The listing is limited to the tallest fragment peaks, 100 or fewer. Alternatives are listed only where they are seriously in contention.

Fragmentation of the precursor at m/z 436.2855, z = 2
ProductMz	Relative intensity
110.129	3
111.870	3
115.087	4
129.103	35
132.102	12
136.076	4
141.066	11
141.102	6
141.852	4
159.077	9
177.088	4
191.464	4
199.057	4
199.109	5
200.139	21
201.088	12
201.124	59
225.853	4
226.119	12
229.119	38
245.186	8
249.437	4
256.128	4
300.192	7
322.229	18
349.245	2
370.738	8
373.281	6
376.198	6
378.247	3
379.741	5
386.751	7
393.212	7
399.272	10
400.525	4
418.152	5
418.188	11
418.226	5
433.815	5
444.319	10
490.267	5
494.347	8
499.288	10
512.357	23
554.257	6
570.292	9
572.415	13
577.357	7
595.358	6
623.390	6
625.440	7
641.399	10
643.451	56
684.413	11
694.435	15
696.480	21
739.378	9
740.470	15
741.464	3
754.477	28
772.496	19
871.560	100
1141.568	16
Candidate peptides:
* VEAKAKLI, 0.99
Mods: none | Formula: C40H74N10O11 | Theoretical neutral mass: 870.5539 Da | Precursor mass error: +3.0 ppm | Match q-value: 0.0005 | Neutral mass: 870.556 Da
Labelled peaks: 132.102: y1; 245.186: y2; 373.281: y3; 444.319: y4; 572.415: y5; 643.451: y6; 322.229: y6++; 772.496: y7; 386.751: y7++; 229.119: b2; 499.288: b5; 740.470: b7; 370.738: b7++; 754.477: y7-H2O; 201.124: a2; 871.560: parent; 399.272: AKAK internal

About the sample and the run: The sample is from Homo sapiens. Sample details: material: primary tumor tissue (large intestine); clinical group: mucinous adenocarcinoma; extract: HLA class I peptides (W6/32 immunoprecipitation). Take into account that no protease digestion was applied to these peptides. The mass spectrometer used for acquisition was Orbitrap Ascend.